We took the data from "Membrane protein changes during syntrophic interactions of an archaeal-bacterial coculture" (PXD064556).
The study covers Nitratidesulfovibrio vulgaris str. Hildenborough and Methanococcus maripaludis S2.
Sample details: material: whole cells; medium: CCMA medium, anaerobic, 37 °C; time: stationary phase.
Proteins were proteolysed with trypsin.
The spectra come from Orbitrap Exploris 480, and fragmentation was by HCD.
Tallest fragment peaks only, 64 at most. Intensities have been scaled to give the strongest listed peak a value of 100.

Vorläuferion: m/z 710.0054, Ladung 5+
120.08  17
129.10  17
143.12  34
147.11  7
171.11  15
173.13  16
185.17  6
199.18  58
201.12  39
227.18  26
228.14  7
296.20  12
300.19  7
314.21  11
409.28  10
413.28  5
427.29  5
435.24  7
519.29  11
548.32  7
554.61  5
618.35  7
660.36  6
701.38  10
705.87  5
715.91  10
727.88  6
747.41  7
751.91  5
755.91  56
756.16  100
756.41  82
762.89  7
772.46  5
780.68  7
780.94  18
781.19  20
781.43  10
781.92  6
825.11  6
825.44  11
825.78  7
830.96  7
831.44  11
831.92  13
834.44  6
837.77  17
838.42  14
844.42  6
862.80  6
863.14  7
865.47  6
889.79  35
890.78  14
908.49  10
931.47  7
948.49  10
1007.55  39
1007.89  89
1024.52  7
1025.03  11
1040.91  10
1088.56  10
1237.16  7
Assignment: LLSLVPSIHIALLKADSIHATFASALRDMGWAK (prob. 90%)
Modifications: none; Molecular formula: C163H265N43O43S; Error: +8.8 ppm; Explained intensity: 39%; From protein: LUD domain-containing protein (DVU_1781, Q72B57); Location: 151-183; Neutral mass: 3544.991 Da; Stretches of unproven order: P6-I8, A11-L13, A15-I18, A20-A32
Fragment ions:
| m/z | ion |
|---|---|
| 120.08 | immonium F |
| 129.10 | y1-H2O |
| 147.11 | y1 |
| 199.18 | a2 |
| 201.12 | y2-NH3 |
| 227.18 | b2 |
| 296.20 | b3-H2O |
| 300.19 | int SLV |
| 314.21 | b3 |
| 409.28 | b4-H2O |
| 413.28 | int LSLV |
| 427.29 | b4 |
| 435.24 | int PSIH |
| 548.32 | int PSIHI |
| 554.61 | y15+++ |
| 762.89 | y14++ |
| 825.11 | y23+++ |
| 862.80 | y24+++ |
| 908.49 | y25+++ |
| 1007.55 | y28+++ |
| 1007.89 | y28+++ iso1 |
| 1024.52 | y19++ |
| 1088.56 | y20++ |
| 1237.16 | y23++ |